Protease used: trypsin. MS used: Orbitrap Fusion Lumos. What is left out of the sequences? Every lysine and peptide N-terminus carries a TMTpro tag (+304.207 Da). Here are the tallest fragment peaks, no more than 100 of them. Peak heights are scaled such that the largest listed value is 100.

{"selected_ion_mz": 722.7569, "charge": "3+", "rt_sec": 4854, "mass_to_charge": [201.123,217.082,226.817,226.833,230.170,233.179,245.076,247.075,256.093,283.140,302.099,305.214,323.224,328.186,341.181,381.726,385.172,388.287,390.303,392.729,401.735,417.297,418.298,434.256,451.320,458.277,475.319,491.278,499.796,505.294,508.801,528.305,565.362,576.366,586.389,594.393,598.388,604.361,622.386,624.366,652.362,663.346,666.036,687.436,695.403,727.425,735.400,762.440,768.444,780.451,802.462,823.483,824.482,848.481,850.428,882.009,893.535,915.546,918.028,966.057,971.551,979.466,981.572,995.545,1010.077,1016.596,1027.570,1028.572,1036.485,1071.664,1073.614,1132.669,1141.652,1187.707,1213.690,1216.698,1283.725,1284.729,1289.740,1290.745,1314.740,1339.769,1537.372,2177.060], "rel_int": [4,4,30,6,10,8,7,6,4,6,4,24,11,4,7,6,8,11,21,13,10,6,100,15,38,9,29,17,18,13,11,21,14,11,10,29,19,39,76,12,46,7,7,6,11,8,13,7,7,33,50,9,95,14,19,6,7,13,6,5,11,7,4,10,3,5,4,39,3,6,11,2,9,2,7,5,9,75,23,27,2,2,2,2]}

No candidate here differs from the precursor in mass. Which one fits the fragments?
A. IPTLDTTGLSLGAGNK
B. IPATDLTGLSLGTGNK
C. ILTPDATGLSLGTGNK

Final answer: B, IPATDLTGLSLGTGNK. Count of matched b and y ions: 5 for A, 12 for B and 9 for C.

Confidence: 0.99
Interpreted peaks: 418.298 b(1) | 622.386 y(3) | 802.462 b(5) | 451.320 y(1) | 780.451 y(5) | 305.214 intact tag | 390.303 a(1) | 565.362 y(2) | 915.546 b(6) | 1073.614 b(8) | 586.389 b(3) | 385.172 internal PATD | 893.535 y(6) | 762.440 y(5)-H2O | 687.436 b(4) | 381.726 y(5)-H2O²⁺ | 1016.596 b(7) | 1132.669 y(9)-H2O
Probable co-eluting peptide: IGFPEFK [z=2] - 475.319 b(2) | 598.388 y(2) | 727.425 y(3) | 824.482 y(4) | 848.481 b(5) | 971.551 y(5) | 995.545 b(6) | 1028.572 y(6)